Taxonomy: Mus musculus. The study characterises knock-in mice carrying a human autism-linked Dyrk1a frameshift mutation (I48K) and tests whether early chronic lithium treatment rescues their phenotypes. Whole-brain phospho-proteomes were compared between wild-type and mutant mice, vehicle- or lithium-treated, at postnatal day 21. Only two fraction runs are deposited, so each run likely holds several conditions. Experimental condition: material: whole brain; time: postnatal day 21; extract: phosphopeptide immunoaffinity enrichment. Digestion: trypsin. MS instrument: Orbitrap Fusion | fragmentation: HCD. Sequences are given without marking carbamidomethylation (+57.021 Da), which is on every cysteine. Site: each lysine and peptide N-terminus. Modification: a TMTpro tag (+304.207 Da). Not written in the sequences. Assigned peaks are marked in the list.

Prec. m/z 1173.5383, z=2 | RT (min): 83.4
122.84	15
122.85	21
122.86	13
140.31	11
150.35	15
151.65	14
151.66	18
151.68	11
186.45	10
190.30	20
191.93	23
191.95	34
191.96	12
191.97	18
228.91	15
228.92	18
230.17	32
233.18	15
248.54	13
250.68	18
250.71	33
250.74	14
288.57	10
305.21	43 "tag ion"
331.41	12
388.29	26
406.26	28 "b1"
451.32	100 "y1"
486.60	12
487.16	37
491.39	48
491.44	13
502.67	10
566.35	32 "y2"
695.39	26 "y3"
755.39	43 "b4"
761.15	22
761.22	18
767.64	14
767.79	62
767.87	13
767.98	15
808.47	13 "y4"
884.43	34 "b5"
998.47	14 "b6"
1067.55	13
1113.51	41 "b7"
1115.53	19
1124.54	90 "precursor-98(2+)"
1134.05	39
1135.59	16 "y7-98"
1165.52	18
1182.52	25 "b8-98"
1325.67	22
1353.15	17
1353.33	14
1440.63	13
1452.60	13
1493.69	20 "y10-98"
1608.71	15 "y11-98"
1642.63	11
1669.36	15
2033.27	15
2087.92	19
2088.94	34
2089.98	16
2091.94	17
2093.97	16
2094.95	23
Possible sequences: {"TSFDENDS[Phospho]EELEDK": "high, 99%"}
Molecular formula: C83[13C]14H151N18[15N]4O42P
Calculated monoisotopic mass: 2345.0445 Da
Explained intensity: 34%
Cleavages seen: 9 of 13
From protein: Eukaryotic translation initiation factor 5B (Eif5b, Q05D44)
Protein positions: 107-120
Species: Mus musculus
Observed mass: 2345.062 Da